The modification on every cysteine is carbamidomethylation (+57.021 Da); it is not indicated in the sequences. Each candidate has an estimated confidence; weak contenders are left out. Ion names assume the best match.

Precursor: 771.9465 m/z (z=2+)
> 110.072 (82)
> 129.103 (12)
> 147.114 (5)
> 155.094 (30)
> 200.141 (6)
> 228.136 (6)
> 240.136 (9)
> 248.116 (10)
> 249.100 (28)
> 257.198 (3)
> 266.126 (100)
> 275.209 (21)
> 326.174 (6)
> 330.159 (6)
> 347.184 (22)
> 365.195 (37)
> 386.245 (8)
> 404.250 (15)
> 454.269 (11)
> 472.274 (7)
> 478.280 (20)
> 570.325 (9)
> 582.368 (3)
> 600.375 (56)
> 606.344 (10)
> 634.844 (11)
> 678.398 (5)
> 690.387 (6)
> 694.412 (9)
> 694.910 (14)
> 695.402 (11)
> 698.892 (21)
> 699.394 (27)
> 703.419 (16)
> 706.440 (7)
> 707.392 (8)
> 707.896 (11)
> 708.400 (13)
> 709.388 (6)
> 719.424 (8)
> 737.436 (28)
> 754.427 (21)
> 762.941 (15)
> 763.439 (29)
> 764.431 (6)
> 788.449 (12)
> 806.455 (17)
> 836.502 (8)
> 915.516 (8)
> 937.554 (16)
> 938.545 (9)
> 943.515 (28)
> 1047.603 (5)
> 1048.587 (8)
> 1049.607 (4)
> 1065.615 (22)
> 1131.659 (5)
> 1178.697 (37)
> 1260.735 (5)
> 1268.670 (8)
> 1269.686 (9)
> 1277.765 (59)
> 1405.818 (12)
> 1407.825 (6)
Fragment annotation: 266.13 b2 | 110.07 Imm-H | 1277.77 y11 | 600.38 y5 | 365.20 b3 | 1178.70 y10 | 763.44 parent-NH3²⁺ | 943.52 b8 | 249.10 b2-NH3 | 737.44 y6 | 699.39 b12²⁺ isotope | 1065.62 y9 | 347.18 b3-H2O | 275.21 y2 | 698.89 b12²⁺ | 478.28 b4 | 806.46 b7 | 703.42 y12²⁺ | 937.55 y8 | 762.94 parent-H2O²⁺ | 404.25 y3 | 694.91 y12-NH3²⁺ | 129.10 y1-H2O | 788.45 b7-H2O | 1405.82 y12 | 634.84 b11²⁺ | 454.27 internal-PVEK | 606.34 b5 | 248.12 b2-H2O | 694.41 y12-H2O²⁺ | 570.33 b10²⁺ | 915.52 a8 | 386.25 y3-H2O | 1048.59 y9-NH3 | 1268.67 b11 | 707.39 b6 | 836.50 y7 | 719.42 y6-H2O | 228.14 internal-QV | 326.17 internal-PVE | 690.39 b12-NH3²⁺ | 200.14 internal-QV-CO | 1260.74 y11-NH3 | 147.11 y1 | 1047.60 y9-H2O | 257.20 y2-H2O | 582.37 y5-H2O
Rank 1: HQVIQTVHPVEKK (99%)
Modified residues: none
Chemical formula: C69H115N21O19
Monoisotopic mass: 1541.8678 Da
Cleavages seen: 11 of 12

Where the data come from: The sample comes from Homo sapiens. Conditions of this sample: extract: whole proteome; method: triplex SILAC (light/medium/heavy), basic reversed-phase fractionation, Q Exactive; silac mix: light DMSO, medium lenalidomide 1 uM, heavy lenalidomide 10 uM; fraction: 21. Proteins were digested with trypsin. Fragmented using HCD.